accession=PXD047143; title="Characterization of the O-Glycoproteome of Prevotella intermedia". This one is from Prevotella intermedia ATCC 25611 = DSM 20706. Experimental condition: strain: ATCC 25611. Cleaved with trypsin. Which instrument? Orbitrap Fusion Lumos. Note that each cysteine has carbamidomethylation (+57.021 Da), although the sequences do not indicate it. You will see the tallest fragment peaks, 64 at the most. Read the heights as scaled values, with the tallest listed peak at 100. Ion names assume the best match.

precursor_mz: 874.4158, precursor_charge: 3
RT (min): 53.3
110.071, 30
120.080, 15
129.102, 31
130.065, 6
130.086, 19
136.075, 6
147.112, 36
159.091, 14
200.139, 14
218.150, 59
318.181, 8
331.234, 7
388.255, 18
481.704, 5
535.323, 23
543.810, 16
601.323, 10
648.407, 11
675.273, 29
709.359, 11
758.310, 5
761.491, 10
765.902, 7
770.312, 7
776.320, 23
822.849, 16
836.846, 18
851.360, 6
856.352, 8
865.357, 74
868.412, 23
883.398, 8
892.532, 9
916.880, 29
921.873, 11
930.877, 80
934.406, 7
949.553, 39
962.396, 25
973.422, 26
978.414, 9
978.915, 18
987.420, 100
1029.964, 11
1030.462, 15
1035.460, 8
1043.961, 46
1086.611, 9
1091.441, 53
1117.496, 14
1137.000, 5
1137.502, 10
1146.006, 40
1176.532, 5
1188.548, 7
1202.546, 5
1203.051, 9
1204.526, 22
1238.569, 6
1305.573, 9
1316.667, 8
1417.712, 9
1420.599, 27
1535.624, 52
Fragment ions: 147.112 [y1 +K] | 218.150 [y2 +A] | 331.234 [y3 +I] | 388.255 [y4 +G] | 535.323 [y5 +F] | 648.407 [y6 +I] | 761.491 [y7 +L] | 892.532 [y8 +M] | 949.553 [y9 +G] | 1086.611 [y10 +H] | 543.810 [y10(2+)] | 601.323 [y11(2+) +D] | 1316.667 [y12 +D] | 1417.712 [y13 +T] | 709.359 [y13(2+)] | 765.902 [y14(2+) +L] | 675.273 [b5] | 776.320 [b6 +T] | 962.396 [b7 +W] | 481.704 [b7(2+)] | 1091.441 [b8 +E] | 1204.526 [b9 +L] | 1305.573 [b10 +T] | 1420.599 [b11 +D] | 1535.624 [b12 +D] | 836.846 [b13(2+) +H] | 865.357 [b14(2+) +G] | 930.877 [b15(2+) +M] | 987.420 [b16(2+) +L] | 1043.961 [b17(2+) +I] | 1117.496 [b18(2+) +F] | 1146.006 [b19(2+) +G] | 1202.546 [b20(2+) +I] | 129.102 [y1-H2O] | 130.086 [y1-NH3] | 200.139 [y2-H2O] | 758.310 [b6-H2O] | 856.352 [b14-H2O(2+)] | 921.873 [b15-H2O(2+)] | 978.414 [b16-H2O(2+)] | 1137.000 [b19-H2O(2+)] | 1137.502 [b19-NH3(2+)] | 934.406 [a7] | 1176.532 [a9] | 868.412 [precursor-H2O(3+)] | 318.181 [internal IFG] | 110.071 [imm. H] | 120.080 [imm. F] | 136.075 [imm. Y] | 159.091 [imm. W] | 978.915 [b16-H2O(2+) iso1] | 1203.051 [b20(2+) iso1]
Best hit: [Gln->pyro-Glu]-QERYDTWELTDDHGMLIFGIAK
Reliability: 0.99
Next best: none found
Formula: C118H173N29O37S | Mass error: -0.5 ppm | Bonds covered: 17 of 21 | Order not fixed by the main ion series: Q1-D5